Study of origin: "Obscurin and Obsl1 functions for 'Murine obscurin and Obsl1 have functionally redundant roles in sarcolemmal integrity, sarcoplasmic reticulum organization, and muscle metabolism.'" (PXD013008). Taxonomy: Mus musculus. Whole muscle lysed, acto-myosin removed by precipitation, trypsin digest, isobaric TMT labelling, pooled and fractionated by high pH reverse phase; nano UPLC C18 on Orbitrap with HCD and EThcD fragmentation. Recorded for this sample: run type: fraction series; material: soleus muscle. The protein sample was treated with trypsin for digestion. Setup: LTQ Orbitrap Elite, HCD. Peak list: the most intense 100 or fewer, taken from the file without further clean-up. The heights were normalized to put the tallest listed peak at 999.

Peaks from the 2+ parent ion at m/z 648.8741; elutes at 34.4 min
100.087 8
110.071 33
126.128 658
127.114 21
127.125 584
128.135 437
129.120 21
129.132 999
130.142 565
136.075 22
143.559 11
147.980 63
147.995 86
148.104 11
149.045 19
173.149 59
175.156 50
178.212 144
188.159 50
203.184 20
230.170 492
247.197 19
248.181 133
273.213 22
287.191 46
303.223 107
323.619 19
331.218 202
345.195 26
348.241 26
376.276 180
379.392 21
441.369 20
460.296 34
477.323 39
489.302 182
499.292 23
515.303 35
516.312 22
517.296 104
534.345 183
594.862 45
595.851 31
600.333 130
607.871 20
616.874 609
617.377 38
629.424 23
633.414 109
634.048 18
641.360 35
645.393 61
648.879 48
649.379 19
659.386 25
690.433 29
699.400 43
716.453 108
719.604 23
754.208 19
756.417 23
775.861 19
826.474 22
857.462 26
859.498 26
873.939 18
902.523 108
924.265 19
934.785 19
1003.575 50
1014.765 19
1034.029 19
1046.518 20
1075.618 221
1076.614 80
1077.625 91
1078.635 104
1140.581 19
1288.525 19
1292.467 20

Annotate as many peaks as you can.
  376.276 y1+
  477.323 y2+
  534.345 y3+
  633.414 y4+
  331.218 b1+
  517.296 b2+
  460.296 y2-NH3+
  716.453 y5-CH4SO+
  600.333 b3-CH4SO+
  699.400 b4-CH4SO+
  303.223 a1+
  489.302 a2+
  616.874 precursor-CH4SO++
  230.170 tag ion
  126.128 reporter
  127.125 reporter
  128.135 reporter
  129.132 reporter
  130.142 reporter
  617.377 precursor-CH4SO++ 13C

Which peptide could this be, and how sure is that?
1. [TMT6plex]-TWM[Oxidation]VGTK[TMT6plex] (99%)

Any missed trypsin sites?
No site was missed.